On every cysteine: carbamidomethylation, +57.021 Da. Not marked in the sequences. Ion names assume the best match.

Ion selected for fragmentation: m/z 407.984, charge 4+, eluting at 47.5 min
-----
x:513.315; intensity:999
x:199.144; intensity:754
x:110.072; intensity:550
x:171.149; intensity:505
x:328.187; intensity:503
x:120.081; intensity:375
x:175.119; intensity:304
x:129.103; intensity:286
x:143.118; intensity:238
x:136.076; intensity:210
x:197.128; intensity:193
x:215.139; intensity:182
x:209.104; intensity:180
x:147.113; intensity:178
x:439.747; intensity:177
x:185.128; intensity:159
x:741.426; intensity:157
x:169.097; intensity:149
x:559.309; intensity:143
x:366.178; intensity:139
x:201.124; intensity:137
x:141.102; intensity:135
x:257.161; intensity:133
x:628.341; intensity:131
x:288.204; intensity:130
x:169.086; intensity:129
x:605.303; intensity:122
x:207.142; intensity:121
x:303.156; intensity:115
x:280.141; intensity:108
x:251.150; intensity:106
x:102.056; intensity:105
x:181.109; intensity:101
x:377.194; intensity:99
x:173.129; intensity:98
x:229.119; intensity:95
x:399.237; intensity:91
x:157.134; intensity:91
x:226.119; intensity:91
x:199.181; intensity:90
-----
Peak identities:
102.06,immonium E
110.07,immonium H
141.10,internal AP-CO
157.13,internal IA-CO
169.10,internal AP
171.15,a2
175.12,y1
181.11,internal AH-CO
185.13,internal IA
199.14,b2
201.12,internal VE-CO
209.10,internal AH
226.12,internal PQ
229.12,internal VE
251.15,internal HL
257.16,y4 2+
280.14,internal AAH
288.20,y2
328.19,b3
366.18,internal HLD
377.19,internal PAAH
399.24,y3-NH3
439.75,y7 2+
513.32,y4
559.31,y10 2+
605.30,internal PAAHLD
628.34,y5
741.43,y6
ID: VVEIAPAAHLDPQLR, very high
Molecular formula: C73H121N21O21 | Monoisotopic mass: 1627.9046 Da | Explained intensity: 74% | Cleavages seen: 9 of 14 | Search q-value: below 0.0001 | From protein: Pyruvate carboxylase, mitochondrial (PC, P11498) | Order taken from the database: I4-A5, P6-A8, P12-Q13

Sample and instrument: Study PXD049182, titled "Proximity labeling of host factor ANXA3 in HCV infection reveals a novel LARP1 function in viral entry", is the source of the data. Sample conditions: organism: Homo sapiens; hepatitis C virus; strain: Huh7.5; material: cell lysate streptavidin pull-down; extract: biotinylated proteins, streptavidin enrichment, in-gel trypsin digest. Enzymatic digestion was performed using trypsin. Fragmentation by HCD; spectra measured on Q Exactive.